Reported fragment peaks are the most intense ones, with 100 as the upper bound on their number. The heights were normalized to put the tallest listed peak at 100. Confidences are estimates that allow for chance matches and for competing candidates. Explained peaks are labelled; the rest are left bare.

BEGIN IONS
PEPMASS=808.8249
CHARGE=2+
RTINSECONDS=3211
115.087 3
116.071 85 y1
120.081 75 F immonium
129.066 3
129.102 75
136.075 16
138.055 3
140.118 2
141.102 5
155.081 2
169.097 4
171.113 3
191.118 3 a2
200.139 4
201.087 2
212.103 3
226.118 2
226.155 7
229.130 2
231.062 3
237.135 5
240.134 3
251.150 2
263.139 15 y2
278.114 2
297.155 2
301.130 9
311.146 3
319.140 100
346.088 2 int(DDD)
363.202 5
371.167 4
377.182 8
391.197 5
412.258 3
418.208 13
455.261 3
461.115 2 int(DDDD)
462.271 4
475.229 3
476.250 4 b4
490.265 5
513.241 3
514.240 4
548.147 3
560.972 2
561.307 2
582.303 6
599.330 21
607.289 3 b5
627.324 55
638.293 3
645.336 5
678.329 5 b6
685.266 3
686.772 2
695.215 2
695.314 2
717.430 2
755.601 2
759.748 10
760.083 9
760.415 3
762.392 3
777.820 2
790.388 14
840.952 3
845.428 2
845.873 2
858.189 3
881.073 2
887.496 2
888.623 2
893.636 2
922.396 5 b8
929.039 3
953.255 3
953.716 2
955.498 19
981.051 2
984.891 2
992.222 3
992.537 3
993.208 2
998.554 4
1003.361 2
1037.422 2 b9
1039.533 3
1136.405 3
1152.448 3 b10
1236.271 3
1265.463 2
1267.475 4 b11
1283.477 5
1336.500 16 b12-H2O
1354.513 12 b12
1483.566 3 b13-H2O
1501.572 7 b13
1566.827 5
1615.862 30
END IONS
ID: FAKEMAEDDDDSFP
Confidence: 0.99
Could also be: -
PTMs: none; Mass error: +0.3 ppm; Matched intensity: 29%; Cleavages seen: 9 of 13; Measured neutral mass: 1615.635 Da; Order taken from the database: F1-E4, E7-D8

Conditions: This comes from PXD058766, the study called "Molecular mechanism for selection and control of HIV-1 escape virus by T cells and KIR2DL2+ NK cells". Organisms in this study: Homo sapiens and Human immunodeficiency virus 1. HLA class I-peptide complexes immunoprecipitated with W6/32 from infected cells, acid-eluted, RP-HPLC pre-fractionated into odd/even pools; nanoLC C18 60 min gradient, Q Exactive HF-X DDA, HCD. Sample conditions: strain: CD4.221-C*12:02; material: B lymphoblastoid cells; treatment: HIV-1 NL4-3 PolV472A infection; genotype: virus Pol V472A mutant; time: 3 days post infection; extract: HLA class I peptides (W6/32 immunoprecipitation); fraction: even fraction pool. Sample preparation did not include digestion with a protease.